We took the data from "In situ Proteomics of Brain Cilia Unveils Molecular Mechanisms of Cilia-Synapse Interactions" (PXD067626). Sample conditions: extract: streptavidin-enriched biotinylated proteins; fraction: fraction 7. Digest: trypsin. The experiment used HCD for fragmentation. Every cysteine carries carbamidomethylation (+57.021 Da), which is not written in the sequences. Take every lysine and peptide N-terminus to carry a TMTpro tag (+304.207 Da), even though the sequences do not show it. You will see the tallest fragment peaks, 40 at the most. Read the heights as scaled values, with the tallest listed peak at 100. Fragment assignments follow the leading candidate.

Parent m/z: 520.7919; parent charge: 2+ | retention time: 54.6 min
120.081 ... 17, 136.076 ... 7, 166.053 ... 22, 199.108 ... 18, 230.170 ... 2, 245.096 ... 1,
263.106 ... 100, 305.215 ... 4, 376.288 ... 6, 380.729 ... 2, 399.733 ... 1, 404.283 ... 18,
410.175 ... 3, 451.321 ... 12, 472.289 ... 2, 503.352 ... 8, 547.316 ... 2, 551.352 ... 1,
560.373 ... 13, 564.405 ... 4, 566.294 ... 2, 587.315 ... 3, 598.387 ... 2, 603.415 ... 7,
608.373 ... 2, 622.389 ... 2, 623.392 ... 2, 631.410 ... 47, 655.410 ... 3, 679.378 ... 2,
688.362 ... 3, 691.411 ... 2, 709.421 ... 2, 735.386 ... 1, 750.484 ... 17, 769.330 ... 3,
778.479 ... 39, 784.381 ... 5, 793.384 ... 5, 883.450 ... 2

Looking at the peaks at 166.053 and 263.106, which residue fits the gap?
The gap is 97.053, which matches proline (P), residue mass 97.053.

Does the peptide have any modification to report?
Yes. Reportable: oxidation on M7.

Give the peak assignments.
y1 +M[Oxidation]	166.053
y2 +P	263.106
y3 +F	410.175
b1 +V	404.283
b2 +V	503.352
b3 +G	560.373
b4 +A	631.410
b5 +F	778.479
y2-CH4SO	199.108
y2-H2O	245.096
a1	376.288
a4	603.415
a5	750.484
imm. F	120.081
intact tag	305.215

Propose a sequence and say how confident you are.
VVGAFPM[Oxidation]
Conf.: 99%

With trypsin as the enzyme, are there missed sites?
No.

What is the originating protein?
Optic atrophy 3 protein homolog (Opa3, Q505D7), residues 2 to 8.